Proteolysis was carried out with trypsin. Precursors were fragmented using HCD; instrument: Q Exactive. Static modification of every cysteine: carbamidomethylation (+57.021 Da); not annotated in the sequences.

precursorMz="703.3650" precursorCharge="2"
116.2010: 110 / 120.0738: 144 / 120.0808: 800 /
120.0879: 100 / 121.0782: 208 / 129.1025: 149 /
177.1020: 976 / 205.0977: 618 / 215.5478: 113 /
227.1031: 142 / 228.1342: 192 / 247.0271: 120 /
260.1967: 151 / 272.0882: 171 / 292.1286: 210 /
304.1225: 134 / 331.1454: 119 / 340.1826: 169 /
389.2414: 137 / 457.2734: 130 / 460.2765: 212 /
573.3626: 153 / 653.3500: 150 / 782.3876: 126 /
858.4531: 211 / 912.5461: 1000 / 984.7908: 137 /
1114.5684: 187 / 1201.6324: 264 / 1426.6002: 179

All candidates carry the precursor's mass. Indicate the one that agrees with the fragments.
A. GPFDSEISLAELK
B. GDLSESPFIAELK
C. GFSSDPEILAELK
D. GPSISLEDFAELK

C

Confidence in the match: 99%
Ions assigned: 260.20 (y2) | 389.24 (y3) | 460.28 (y4) | 573.36 (y5) | 912.55 (y8) | 1201.63 (y11) | 205.10 (b2) | 292.13 (b3) | 129.10 (y1-H2O) | 177.10 (a2) | 227.10 (internal-PE) | 653.35 (internal-PEILAE) | 120.08 (F immonium)